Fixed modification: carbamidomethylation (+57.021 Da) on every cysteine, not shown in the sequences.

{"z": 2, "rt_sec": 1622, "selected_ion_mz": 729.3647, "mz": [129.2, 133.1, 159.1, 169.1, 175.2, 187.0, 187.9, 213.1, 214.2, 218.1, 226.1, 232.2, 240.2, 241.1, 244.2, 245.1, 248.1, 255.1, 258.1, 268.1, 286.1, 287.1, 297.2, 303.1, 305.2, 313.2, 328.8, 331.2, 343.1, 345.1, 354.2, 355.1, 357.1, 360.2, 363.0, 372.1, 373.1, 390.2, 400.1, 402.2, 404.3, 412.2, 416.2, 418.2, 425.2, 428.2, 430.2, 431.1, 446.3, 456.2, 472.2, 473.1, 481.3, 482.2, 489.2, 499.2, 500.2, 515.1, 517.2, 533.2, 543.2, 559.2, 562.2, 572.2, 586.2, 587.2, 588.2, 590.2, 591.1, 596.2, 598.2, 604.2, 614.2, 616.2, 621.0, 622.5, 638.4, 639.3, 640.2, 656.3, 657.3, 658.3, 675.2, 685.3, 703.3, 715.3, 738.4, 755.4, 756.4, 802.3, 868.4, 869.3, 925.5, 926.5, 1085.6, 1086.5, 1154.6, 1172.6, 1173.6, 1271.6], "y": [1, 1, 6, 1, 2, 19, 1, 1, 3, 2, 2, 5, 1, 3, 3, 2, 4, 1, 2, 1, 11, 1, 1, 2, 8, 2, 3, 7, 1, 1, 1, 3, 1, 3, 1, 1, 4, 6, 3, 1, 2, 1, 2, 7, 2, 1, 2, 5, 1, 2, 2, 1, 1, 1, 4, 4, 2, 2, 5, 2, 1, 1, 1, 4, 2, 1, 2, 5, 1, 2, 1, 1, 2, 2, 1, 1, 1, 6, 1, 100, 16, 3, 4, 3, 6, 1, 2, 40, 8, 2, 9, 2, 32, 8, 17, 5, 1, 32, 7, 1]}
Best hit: DAVSCGIVPQAQGR (confidence 0.99)
Formula: C59H100N20O21S; Theoretical neutral mass: 1456.7093 Da; Bonds covered: 11 of 13; Observed mass: 1456.715 Da
Peaks accounted for:
159.1  a2
175.2  y1
187.0  b2
214.2  y2-H2O
232.2  y2
258.1  a3
286.1  b3
355.1  b4-H2O
360.2  y3
373.1  b4
431.1  y4
515.1  b5-H2O
533.2  b5
572.2  b6-H2O
590.2  b6
591.1  b6 13C
639.3  y6-NH3
640.2  y6-NH3 13C
656.3  y6
657.3  y6 13C
685.3  b7-H2O
703.3  b7
738.4  y7-NH3
755.4  y7
756.4  y7 13C
868.4  y8
869.3  y8 13C
925.5  y9
926.5  y9 13C
1085.6  y10
1086.5  y10 13C
1172.6  y11
1173.6  y11 13C

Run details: The sample comes from Sus scrofa domesticus. Recorded for this sample: strain: Duroc; material: seminal plasma extracellular vesicles; method: nano-LC C18, Orbitrap Fusion Lumos, positive mode, data-dependent acquisition. The enzyme used for digestion was trypsin. Fragmentation by HCD. The fragment scans are low resolution (about ±0.5 m/z).